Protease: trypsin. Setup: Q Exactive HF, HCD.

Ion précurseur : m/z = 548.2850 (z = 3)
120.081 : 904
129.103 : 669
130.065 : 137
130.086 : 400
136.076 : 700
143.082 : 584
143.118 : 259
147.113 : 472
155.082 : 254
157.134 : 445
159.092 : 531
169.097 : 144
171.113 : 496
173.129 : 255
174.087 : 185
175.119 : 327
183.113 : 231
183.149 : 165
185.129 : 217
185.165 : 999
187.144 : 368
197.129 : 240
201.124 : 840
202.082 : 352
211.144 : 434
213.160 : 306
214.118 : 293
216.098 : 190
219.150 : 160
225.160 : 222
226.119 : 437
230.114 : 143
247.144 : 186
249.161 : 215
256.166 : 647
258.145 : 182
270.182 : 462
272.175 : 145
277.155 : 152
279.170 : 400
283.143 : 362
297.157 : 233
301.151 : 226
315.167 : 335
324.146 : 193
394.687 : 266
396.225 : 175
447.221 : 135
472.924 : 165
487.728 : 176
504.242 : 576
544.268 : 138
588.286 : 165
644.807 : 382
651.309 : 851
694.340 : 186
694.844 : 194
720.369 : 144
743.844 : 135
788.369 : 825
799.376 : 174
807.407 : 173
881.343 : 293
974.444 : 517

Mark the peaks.
y1 at 147.113, y4 at 447.221, y5 at 504.242, y6 at 651.309, y7 at 788.369, y7(2+) at 394.687, y8 at 974.444, y8(2+) at 487.728, y9(2+) at 544.268, y11(2+) at 644.807, y12(2+) at 694.340, b2 at 143.082, b3 at 256.166, y1-H2O at 129.103, y1-NH3 at 130.086, y2-H2O at 258.145, int(NSL-H2O) at 297.157, int(VNS) at 301.151, int(NSL) at 315.167, immonium F at 120.081, immonium W at 159.092, y12(2+) iso1 at 694.844

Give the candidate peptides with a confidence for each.
AALVNSLWHFGGNEK
Confidence: 99%

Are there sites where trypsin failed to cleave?
Zero missed sites.

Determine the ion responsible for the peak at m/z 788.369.
m/z 788.369 is identified as y7, representing the last 7 residues (HFGGNEK), charge 1+.